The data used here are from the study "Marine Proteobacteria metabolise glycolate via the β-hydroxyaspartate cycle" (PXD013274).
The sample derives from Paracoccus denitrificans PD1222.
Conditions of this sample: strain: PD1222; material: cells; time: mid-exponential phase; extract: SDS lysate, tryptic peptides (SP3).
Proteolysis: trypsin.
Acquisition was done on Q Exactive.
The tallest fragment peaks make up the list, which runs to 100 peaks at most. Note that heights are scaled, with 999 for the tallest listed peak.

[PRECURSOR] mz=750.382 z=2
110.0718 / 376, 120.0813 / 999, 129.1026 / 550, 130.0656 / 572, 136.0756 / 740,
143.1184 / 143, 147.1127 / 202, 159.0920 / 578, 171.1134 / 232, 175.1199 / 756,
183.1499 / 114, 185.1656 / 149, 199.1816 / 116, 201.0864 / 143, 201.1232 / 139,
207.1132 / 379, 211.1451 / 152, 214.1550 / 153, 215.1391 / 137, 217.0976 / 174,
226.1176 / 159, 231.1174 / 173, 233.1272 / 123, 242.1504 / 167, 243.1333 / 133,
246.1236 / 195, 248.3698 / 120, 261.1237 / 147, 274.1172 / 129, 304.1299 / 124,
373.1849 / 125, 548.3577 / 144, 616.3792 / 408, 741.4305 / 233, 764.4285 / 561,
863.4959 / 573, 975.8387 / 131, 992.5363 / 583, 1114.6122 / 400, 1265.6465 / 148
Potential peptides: {"FSSWEVSELIFR": "99%"}
Modified residues: none
Formula: C71H102N16O20
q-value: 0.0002
Peak identities:
ion	m/z
y1	175.12
y4	548.36
y6	764.43
y7	863.50
y8	992.54
y10	1265.65
b2-H2O	217.10
b3-H2O	304.13
a2	207.11
int EL-CO	215.14
int EL	243.13
int SW-CO	246.12
int SW	274.12
F immonium	120.08
W immonium	159.09